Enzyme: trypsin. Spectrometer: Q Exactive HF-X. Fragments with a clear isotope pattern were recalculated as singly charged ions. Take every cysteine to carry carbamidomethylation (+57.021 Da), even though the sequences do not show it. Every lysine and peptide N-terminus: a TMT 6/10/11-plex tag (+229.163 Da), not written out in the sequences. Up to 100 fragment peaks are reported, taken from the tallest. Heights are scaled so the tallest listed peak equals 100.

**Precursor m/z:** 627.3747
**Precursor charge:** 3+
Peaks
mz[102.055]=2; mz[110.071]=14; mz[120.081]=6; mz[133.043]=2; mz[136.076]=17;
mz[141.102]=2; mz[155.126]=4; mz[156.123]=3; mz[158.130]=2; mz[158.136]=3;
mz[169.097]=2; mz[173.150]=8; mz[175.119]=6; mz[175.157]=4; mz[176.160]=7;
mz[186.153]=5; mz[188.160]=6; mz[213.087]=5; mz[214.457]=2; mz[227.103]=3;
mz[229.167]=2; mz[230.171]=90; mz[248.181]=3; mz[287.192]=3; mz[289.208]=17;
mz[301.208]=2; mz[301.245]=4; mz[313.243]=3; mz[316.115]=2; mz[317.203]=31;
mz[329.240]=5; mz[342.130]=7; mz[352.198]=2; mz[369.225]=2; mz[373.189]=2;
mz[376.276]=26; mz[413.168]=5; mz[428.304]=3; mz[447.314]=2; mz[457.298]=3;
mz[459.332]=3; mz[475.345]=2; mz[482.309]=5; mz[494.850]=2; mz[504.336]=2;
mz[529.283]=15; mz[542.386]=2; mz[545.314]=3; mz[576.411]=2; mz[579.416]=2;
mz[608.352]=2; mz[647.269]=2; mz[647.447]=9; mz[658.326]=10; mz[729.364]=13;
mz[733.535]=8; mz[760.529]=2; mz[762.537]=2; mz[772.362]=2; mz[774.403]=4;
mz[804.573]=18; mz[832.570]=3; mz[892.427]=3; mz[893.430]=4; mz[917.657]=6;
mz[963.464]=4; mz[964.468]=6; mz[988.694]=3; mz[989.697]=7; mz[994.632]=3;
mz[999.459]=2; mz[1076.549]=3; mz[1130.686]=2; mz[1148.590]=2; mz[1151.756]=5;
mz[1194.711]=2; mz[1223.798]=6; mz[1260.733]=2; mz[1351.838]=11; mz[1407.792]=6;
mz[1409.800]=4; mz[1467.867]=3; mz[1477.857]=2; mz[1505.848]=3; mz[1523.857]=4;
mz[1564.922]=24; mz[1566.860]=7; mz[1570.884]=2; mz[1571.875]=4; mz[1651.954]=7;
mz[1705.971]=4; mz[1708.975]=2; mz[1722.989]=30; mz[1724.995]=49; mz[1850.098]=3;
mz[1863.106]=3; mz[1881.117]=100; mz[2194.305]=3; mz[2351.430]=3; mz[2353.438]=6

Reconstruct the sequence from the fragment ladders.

Precursor record: m/z 627.3747 | charge 3+ | neutral mass 1879.102 Da.

The y series goes from the C-terminus, and its starting value is water plus a proton (19.018):
y1 376.276: +357.258 = K(+229.16)
y2 733.535: +357.259 = K(+229.16)
y3 804.573: +71.038 = A
y4 917.657: +113.084 = L/I
y5 988.694: +71.037 = A
y6 1151.756: +163.062 = Y
y8 1351.838: +200.082 = a gap consistent with A + E
Remainder from the last y ion to MH+: 528.27 = an unread stretch

b series (read from the N-terminus; start 1.007, a proton):
b1 317.203: +316.196 = S with the terminal +229.16
b3 529.283: +212.080 = a gap consistent with D + P
b4 658.326: +129.043 = E
b5 729.364: +71.038 = A
b6 892.427: +163.063 = Y
b7 963.464: +71.037 = A
b8 1076.549: +113.085 = L/I
Taking water and the last b ion from MH+ leaves 785.55 = an unread stretch

Putting the steps together: S[gap 212.080]EAYALAKK. This is not a full sequence. Mass does not tell L from I, so L stands for either.

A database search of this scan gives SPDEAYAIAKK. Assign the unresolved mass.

PD accounts for the 212.080 gap (calc. 212.080).
Peptide mass: 1879.102 Da (calculated).

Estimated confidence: near certain, 99%
Matched peaks: {"376.276": "y1", "733.535": "y2", "804.573": "y3", "917.657": "y4", "459.332": "y4²⁺", "988.694": "y5", "494.850": "y5²⁺", "1151.756": "y6", "1351.838": "y8", "317.203": "b1", "529.283": "b3", "658.326": "b4", "729.364": "b5", "892.427": "b6", "963.464": "b7", "1076.549": "b8", "289.208": "a1", "316.115": "DEA internal", "342.130": "PDE internal", "413.168": "PDEA internal", "542.386": "IAK internal", "647.269": "PDEAYA internal", "102.055": "imm E", "136.076": "imm Y", "230.171": "tag ion"}